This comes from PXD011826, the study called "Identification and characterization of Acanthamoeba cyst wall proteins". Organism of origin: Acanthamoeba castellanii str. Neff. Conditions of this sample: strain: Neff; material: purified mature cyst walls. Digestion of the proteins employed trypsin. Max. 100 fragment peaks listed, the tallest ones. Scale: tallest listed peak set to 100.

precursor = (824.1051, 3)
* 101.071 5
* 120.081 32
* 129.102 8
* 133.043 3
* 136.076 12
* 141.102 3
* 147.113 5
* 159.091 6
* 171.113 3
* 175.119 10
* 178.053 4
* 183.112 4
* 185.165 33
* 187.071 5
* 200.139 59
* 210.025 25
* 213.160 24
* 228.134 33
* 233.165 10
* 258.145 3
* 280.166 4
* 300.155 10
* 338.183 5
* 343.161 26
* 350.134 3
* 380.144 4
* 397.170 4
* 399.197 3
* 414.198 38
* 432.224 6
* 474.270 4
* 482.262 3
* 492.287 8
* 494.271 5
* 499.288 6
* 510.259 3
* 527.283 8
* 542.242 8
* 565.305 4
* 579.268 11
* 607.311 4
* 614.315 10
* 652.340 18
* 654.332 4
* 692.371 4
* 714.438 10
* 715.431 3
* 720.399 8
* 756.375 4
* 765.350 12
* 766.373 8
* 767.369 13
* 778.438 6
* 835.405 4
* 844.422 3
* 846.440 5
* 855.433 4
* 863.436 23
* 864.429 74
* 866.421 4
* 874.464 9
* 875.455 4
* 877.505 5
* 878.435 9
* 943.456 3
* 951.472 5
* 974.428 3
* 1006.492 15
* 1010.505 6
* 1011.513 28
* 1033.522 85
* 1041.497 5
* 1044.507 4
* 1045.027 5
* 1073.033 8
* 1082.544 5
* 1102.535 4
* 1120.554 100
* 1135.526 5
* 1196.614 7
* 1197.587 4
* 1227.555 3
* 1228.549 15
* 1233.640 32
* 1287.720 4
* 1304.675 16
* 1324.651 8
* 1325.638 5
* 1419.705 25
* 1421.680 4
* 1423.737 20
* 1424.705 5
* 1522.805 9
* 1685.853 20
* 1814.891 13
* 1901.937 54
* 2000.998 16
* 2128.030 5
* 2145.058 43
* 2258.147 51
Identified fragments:
ion	m/z
imm(Q)	101.071
imm(C(cam))	133.043
imm(Y)	136.076
LG internal	171.113
y1	175.119
a2	185.165
b2	213.160
LGS internal	258.145
SEY internal	380.144
y11-17^2+	654.332
y6	714.438
y7	874.464
y16^2+	951.472
y8	1011.513
b19-18^2+	1033.522
y18^2+	1044.507
y19^2+	1073.033
y9	1082.544
y20-18^2+	1120.554
y10	1196.614
y11	1324.651
y12	1423.737
y13	1522.805
y14	1685.853
y15	1814.891
y16	1901.937
y17	2000.998
y19-17	2128.030
y19	2145.058
y20	2258.147
Candidate: LVLGSVSEYVVQNAHC(+57.02)PVMIVR (0.99)
Modified residues: carbamidomethylation on C16; Elemental formula: C109H180N30O31S2; Matched intensity: 45%; Backbone bonds with an ion: 16 of 21; From protein: Universal stress domain containing protein (UspA) (ACA1_054850, L8H5F4); Species: Acanthamoeba castellanii; Precursor neutral mass: 2469.293 Da
Likely also present: NIDALSPTDLDTLMK, 2+, precursor 823.92. Ions: y1 147.113, b2 228.134, b3 343.161, b4 414.198, y4 492.287, b5 527.283, y5 607.311, b6 614.315, y6 720.399, y11 1233.640, y12 1304.675, y13 1419.705